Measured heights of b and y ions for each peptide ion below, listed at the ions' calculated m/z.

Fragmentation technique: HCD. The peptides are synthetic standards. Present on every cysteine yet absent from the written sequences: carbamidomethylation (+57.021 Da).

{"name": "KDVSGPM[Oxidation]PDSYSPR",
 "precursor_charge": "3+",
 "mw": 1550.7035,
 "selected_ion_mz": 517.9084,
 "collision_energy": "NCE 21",
 "peak_mz": [272.172, 292.656, 343.198, 359.204, 366.173, 411.193, 430.230, 472.213, 487.251, 515.729, 522.267, 533.237, 561.748, 584.304, 605.264, 609.299, 724.326, 731.339, 821.379],
 "int": [2, 40, 5, 7, 73, 67, 5, 7, 30, 5, 10, 4, 5, 3, 5, 24, 4, 43, 100],
 "assignment": ["y2", "b6^2+", "b3", "y3", "b7^2+", "y7^2+", "b4", "b9^2+", "b5", "b10^2+", "y4", "y9^2+", "y10^2+", "b6", "y11^2+", "y5", "y6", "b7", "y7"]}

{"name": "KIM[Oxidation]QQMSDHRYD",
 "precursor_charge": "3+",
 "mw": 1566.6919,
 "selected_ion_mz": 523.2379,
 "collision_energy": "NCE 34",
 "peak_mz": [134.045, 195.114, 242.186, 259.144, 295.638, 297.108, 323.173, 353.151, 389.222, 396.667, 432.209, 453.209, 462.187, 517.280, 526.217, 558.252, 590.268, 636.303, 645.339, 663.764, 705.295, 720.306, 776.379, 792.327, 923.368, 978.438, 1051.426, 1179.485],
 "int": [4, 4, 7, 19, 47, 6, 19, 13, 7, 24, 3, 26, 13, 15, 4, 3, 100, 6, 35, 35, 35, 21, 6, 66, 18, 3, 4, 1],
 "assignment": ["y1", "b3^2+", "b2", "b4^2+", "y4^2+", "y2", "b5^2+", "y5^2+", "b3", "y6^2+", "b7^2+", "y3", "y7^2+", "b4", "y8^2+", "b9^2+", "y4", "b10^2+", "b5", "y10^2+", "y5", "y11^2+", "b6", "y6", "y7", "b8", "y8", "y9"]}

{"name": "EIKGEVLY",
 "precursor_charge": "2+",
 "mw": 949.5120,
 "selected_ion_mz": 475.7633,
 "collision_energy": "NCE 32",
 "peak_mz": [182.081, 243.134, 295.165, 371.229, 428.250, 557.293, 656.361, 708.393, 769.445],
 "int": [100, 2, 14, 5, 8, 15, 29, 4, 6],
 "assignment": ["y1", "b2", "y2", "b3", "b4", "b5", "b6", "y6", "b7"]}

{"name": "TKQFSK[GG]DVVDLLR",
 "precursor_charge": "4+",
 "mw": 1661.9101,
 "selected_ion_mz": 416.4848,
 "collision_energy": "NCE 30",
 "peak_mz": [175.119, 201.147, 230.150, 288.203, 308.195, 358.208, 401.287, 417.727, 475.241, 505.277, 516.314, 524.775, 592.309, 615.382, 714.451, 829.478, 834.447, 949.474, 1048.542],
 "int": [22, 2, 15, 31, 1, 9, 38, 1, 9, 9, 100, 6, 3, 8, 1, 2, 3, 5, 1],
 "assignment": ["y1", "y3^2+", "b2", "y2", "y5^2+", "b3", "y3", "b6^2+", "b7^2+", "b4", "y4", "b8^2+", "b5", "y5", "y6", "y7", "b6", "b7", "b8"]}